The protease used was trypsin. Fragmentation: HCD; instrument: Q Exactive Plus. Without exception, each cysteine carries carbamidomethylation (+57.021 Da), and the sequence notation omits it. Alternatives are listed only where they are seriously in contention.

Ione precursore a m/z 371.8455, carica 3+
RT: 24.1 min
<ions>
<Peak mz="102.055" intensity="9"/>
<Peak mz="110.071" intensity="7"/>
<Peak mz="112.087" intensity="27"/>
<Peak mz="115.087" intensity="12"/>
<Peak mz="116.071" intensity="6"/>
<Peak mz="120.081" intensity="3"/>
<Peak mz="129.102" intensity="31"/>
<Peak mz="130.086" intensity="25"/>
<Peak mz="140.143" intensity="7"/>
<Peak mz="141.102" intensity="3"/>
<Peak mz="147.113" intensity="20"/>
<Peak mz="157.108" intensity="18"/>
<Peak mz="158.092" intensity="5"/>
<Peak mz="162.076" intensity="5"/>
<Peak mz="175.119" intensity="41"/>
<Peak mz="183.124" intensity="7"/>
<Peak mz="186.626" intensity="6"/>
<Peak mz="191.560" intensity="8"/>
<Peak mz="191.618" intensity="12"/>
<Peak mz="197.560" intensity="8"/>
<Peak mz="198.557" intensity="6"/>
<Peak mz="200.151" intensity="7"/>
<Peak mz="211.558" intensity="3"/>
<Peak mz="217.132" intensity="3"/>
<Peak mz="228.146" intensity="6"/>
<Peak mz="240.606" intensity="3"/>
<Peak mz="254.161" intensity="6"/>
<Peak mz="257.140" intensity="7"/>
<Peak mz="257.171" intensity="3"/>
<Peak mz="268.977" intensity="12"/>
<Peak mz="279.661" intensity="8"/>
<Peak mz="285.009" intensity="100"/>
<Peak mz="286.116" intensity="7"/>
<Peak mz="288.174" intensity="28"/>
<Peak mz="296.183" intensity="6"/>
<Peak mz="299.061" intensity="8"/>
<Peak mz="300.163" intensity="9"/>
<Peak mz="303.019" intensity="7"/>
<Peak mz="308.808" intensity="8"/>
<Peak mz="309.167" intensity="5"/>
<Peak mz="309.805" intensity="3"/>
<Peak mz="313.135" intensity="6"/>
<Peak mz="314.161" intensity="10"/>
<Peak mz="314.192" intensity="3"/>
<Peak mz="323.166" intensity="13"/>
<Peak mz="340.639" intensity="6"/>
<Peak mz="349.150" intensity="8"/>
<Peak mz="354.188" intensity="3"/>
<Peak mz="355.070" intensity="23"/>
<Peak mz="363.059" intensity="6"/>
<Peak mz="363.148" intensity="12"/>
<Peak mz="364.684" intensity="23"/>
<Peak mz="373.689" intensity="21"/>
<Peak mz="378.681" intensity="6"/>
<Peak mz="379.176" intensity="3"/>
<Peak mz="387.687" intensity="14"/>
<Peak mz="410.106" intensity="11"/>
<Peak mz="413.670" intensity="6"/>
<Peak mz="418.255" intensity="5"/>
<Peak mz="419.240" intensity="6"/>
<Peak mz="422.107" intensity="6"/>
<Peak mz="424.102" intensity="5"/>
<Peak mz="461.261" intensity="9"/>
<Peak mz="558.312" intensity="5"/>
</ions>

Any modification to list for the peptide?
Yes, report phosphorylation on S3.

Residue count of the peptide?
The peptide has 8 residues.

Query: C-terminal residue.
Lysine, symbol K.

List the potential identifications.
1. RRS(+79.97)MNEIK, 99%

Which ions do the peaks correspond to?
y1-18: 129.102
immonium R-17: 112.087
y1-17: 130.086
y1: 147.113
b2^2: 157.108
b3-98^2: 191.618
b5^2: 363.148
b5-98^2: 314.161
immonium E: 102.055
b4-98^2: 257.140
b6-98^2: 378.681
b2-17: 296.183
b3^2: 240.606

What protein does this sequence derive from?
Lysine-specific demethylase 9 (RSBN1, Q5VWQ0), residues 552 to 559.

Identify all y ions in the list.
y1.

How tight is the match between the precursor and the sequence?
Error -1.4 ppm vs. calculated m/z 371.8460.

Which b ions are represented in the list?
b2, b3 and b5.